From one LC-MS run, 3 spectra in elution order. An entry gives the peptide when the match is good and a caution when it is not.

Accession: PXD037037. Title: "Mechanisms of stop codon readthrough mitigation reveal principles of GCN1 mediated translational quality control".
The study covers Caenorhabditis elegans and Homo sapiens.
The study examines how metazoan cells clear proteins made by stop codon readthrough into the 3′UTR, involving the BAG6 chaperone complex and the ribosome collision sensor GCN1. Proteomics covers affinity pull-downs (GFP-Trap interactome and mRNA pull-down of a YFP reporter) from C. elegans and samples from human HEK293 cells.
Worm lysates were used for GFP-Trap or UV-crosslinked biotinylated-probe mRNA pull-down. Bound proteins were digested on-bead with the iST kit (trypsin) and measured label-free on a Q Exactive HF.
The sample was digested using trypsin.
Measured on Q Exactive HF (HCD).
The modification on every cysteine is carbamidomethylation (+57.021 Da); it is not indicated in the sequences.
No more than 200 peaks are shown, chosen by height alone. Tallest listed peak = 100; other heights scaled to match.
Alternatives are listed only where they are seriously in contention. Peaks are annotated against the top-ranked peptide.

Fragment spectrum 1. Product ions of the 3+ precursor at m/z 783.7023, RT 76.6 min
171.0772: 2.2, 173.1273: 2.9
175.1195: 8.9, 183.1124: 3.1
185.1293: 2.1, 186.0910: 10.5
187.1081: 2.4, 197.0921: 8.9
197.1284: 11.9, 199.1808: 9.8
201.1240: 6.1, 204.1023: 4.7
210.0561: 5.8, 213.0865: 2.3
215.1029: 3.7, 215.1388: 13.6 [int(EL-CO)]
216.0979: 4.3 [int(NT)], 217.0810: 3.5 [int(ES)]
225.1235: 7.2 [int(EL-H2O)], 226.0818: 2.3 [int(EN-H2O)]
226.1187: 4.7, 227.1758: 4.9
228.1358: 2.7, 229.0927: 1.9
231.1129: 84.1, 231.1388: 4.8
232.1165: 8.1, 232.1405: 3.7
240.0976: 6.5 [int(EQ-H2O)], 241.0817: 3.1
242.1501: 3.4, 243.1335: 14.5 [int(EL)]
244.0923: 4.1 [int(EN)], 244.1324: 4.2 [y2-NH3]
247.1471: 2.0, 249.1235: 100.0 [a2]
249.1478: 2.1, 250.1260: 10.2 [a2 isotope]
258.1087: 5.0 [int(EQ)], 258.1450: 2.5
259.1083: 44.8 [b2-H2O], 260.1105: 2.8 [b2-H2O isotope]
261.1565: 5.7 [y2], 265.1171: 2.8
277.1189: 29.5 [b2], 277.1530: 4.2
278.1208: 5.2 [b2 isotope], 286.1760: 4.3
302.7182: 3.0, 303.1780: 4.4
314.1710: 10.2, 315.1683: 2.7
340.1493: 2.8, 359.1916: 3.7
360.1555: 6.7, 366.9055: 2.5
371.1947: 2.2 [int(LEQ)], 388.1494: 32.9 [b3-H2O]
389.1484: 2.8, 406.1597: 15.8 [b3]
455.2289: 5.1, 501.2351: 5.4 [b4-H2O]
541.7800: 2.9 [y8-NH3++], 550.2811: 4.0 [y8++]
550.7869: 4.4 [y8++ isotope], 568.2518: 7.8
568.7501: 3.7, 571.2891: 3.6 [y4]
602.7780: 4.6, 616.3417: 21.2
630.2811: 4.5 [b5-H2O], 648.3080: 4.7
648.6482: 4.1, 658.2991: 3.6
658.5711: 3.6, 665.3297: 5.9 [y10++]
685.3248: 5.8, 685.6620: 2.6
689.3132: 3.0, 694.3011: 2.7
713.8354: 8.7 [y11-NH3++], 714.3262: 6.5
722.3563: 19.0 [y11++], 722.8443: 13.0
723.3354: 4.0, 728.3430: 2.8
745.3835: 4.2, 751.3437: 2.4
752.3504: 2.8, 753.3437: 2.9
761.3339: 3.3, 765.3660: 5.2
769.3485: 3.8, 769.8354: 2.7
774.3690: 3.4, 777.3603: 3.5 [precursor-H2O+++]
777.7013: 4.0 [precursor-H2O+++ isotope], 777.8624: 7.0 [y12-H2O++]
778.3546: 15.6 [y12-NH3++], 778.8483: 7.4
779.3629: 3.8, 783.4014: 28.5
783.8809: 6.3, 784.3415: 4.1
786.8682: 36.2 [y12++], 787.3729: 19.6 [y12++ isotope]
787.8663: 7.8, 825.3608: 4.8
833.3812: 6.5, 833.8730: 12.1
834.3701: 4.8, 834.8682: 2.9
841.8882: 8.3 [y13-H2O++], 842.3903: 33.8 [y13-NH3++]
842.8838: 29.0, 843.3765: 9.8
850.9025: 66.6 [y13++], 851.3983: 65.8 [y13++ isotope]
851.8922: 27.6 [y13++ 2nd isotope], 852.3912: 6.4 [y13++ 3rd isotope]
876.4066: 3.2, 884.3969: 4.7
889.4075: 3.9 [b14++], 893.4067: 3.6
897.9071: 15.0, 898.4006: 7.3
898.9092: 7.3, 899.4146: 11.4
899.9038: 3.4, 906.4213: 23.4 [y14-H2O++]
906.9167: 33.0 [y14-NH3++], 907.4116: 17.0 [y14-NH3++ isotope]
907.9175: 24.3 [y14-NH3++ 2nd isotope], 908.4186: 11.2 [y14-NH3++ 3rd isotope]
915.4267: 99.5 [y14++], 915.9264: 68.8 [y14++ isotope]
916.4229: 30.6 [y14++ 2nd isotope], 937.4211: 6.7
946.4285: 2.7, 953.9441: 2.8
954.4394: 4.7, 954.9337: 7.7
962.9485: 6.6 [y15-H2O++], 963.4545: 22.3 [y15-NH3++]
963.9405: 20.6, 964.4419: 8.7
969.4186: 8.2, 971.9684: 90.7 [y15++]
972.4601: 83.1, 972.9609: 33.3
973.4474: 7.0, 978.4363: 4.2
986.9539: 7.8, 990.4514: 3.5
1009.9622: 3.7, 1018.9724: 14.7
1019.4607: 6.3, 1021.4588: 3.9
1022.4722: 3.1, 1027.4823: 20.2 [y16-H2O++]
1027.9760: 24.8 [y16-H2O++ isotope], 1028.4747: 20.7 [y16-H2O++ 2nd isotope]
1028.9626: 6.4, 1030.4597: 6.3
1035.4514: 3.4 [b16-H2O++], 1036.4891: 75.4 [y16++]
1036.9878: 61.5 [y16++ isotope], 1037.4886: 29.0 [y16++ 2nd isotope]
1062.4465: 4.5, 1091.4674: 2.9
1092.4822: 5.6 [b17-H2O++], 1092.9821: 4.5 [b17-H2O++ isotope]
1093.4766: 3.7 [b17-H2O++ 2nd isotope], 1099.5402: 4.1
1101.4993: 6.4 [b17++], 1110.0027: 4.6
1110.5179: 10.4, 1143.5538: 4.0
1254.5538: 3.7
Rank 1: EFELEQENTESRREYFNK as its M+1 isotope
Confidence: 99%
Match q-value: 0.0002
Taxon: Caenorhabditis elegans
Residues the ladder does not order: E1-F2, T9-E10, S11-E14, Y15-F16

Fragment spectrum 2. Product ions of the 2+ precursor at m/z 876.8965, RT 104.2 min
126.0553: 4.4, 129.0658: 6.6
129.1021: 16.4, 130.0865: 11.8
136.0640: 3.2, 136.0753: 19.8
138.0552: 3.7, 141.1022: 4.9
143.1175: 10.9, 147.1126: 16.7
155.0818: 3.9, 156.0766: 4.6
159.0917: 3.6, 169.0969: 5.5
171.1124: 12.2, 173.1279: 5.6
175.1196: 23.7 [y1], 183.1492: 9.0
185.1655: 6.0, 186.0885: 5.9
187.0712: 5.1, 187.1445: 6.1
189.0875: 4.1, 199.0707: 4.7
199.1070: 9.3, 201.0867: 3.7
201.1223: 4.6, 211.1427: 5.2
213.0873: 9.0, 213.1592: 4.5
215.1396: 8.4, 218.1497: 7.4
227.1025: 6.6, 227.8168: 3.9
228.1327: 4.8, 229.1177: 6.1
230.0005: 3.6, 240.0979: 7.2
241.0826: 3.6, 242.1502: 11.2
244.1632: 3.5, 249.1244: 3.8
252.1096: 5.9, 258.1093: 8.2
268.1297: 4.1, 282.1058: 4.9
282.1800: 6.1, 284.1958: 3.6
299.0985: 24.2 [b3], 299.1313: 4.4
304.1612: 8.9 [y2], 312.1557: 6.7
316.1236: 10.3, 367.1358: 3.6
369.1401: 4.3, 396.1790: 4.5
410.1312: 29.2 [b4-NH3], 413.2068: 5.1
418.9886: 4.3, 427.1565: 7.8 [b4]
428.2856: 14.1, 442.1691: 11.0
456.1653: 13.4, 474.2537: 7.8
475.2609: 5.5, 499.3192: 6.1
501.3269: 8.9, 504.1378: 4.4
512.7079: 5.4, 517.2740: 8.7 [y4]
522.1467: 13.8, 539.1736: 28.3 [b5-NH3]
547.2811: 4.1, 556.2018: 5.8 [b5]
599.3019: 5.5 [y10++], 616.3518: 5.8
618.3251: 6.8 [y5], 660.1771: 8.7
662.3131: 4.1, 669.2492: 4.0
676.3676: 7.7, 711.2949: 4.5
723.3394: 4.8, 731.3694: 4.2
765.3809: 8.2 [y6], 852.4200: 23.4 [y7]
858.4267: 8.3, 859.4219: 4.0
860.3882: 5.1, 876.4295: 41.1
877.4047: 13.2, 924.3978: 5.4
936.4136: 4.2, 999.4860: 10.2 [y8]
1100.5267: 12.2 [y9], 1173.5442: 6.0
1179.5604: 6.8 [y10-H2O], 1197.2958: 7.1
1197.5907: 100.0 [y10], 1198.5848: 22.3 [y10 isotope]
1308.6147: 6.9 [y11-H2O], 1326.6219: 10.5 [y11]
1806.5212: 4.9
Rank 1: SD[Dehydrated]NQEPTFSFTNVER
Confidence: 65%
Other candidates: S[Dehydrated]DNQEPTFSFTNVER (prob. 25%)
Taxon: Caenorhabditis elegans

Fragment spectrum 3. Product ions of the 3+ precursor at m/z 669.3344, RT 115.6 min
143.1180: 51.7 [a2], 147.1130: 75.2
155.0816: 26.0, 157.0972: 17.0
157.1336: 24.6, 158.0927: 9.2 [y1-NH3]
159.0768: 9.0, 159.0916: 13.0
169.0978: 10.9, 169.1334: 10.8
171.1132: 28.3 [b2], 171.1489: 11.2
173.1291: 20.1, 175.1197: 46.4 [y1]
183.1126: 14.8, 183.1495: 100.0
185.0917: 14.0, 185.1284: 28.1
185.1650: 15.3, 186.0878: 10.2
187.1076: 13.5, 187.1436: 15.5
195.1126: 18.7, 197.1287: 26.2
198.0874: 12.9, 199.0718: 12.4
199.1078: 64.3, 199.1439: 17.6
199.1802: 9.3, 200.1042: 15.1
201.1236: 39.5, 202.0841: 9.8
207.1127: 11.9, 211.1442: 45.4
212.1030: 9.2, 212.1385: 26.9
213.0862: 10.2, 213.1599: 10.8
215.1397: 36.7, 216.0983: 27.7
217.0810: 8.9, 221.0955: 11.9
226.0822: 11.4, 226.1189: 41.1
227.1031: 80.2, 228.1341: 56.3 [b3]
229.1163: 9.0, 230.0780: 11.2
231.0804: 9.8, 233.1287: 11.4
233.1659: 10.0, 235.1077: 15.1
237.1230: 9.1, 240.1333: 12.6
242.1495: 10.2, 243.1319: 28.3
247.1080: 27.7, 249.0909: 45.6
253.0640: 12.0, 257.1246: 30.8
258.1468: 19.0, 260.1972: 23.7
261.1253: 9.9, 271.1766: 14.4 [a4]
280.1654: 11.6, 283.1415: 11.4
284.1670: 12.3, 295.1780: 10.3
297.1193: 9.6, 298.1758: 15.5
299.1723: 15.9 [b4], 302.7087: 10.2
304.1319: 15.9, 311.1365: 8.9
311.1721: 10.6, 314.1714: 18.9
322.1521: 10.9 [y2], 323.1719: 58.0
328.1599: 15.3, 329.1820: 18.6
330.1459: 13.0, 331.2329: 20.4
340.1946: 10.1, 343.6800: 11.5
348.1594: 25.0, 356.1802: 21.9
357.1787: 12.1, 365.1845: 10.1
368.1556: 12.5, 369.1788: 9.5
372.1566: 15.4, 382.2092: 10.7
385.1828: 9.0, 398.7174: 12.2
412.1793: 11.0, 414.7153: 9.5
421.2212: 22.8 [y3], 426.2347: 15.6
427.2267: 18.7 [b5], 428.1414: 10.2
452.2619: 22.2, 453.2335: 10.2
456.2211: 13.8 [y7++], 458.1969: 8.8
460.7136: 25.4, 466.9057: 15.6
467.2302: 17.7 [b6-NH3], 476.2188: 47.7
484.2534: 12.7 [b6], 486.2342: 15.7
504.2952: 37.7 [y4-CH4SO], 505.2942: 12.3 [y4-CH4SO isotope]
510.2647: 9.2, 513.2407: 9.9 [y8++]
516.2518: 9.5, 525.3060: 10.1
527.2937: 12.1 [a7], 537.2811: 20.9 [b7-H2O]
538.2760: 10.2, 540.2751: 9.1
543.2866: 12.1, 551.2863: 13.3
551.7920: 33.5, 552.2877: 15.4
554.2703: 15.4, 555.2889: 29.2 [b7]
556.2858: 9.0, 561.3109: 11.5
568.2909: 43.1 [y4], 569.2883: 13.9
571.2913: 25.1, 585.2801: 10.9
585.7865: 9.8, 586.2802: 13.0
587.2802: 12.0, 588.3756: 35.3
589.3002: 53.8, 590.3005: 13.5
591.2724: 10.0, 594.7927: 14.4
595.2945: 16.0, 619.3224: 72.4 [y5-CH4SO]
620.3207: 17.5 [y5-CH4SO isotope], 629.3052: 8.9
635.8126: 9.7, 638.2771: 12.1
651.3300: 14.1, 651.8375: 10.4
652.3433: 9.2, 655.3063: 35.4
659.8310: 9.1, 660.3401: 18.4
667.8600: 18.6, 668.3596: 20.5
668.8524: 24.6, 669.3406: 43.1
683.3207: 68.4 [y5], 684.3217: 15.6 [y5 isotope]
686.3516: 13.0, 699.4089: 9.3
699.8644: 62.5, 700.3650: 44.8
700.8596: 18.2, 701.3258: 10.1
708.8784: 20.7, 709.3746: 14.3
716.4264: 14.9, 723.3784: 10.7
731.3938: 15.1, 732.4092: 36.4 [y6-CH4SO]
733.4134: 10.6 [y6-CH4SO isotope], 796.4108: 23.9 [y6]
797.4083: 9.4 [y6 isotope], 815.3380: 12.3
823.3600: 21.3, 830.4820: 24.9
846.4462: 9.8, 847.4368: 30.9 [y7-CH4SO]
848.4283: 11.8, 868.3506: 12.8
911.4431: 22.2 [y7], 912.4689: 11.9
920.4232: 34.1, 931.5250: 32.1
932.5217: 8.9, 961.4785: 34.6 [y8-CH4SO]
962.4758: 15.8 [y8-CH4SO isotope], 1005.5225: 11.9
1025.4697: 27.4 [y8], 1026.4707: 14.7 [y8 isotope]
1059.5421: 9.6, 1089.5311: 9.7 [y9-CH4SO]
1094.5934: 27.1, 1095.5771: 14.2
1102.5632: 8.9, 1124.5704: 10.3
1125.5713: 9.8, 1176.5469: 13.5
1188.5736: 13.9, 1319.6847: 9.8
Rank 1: AVGAQGAPLSQNDIDFVM[Oxidation]R as its M+1 isotope
Confidence: 99%
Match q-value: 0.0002
Taxon: Caenorhabditis elegans
Residues the ladder does not order: A1-V2, P8-Q11